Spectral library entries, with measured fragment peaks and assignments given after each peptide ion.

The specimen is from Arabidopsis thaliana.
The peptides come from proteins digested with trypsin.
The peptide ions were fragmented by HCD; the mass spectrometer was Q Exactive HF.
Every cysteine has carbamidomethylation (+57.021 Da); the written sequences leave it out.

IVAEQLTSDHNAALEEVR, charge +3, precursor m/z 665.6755
101.071	3	imm. Q
110.072	7	imm. H
120.081	4	?
129.066	2	?
129.102	10	?
136.075	3	?
143.118	11	int VA-CO
147.113	2	?
157.134	30	int AL-CO
171.113	13	int VA
173.092	3	int AE-CO
173.129	8	?
175.119	7	y1
185.129	58	int AL
185.165	100	a2
199.110	2	?
201.086	7	int AE
201.124	14	?
213.160	48	b2
217.082	3	?
219.133	3	?
239.174	7	?
240.098	7	?
250.020	2	?
272.161	2	?
274.188	15	y2
284.197	24	b3
302.097	19	?
329.148	17	int AEQ
332.107	7	?
385.244	2	?
403.230	10	y3
433.157	4	?
439.231	2	?
442.158	2	?
442.227	4	int AEQL
498.177	2	?
500.266	2	?
502.178	2	?
520.271	3	?
521.078	2	?
530.247	9	?
532.267	3	y4
541.296	2	b5
560.264	2	?
589.756	2	?
601.251	2	?
602.352	3	?
620.798	7	y11²⁺
639.288	4	?
643.347	2	?
645.357	4	y5
647.268	3	?
659.323	4	?
671.326	14	y12²⁺
688.781	2	?
690.830	2	?
696.811	3	?
697.795	4	?
715.432	6	?
716.396	7	y6
722.250	2	?
727.865	11	y13²⁺
733.835	2	?
747.330	14	?
748.357	4	?
753.853	3	?
772.404	3	?
783.383	11	y14-NH3²⁺
783.874	9	?
787.434	8	y7
791.895	8	y14²⁺
796.865	3	?
803.866	7	?
805.870	7	?
838.891	3	?
847.401	7	y15-H2O²⁺
856.408	25	y15²⁺
873.920	2	?
877.457	21	?
882.925	4	y16-H2O²⁺
883.421	9	y16-NH3²⁺
891.936	90	y16²⁺
901.469	12	y8
928.413	3	?
941.463	16	y17²⁺
946.389	3	?
947.409	3	?
990.525	3	?
1038.541	11	y9
1067.472	3	?
1105.564	3	?
1192.587	4	?
1240.584	9	y11
1274.188	2	?
1279.607	2	?
1341.641	9	y12
1342.625	3	?
1380.659	3	?
1509.663	2	?
Conf.: 99%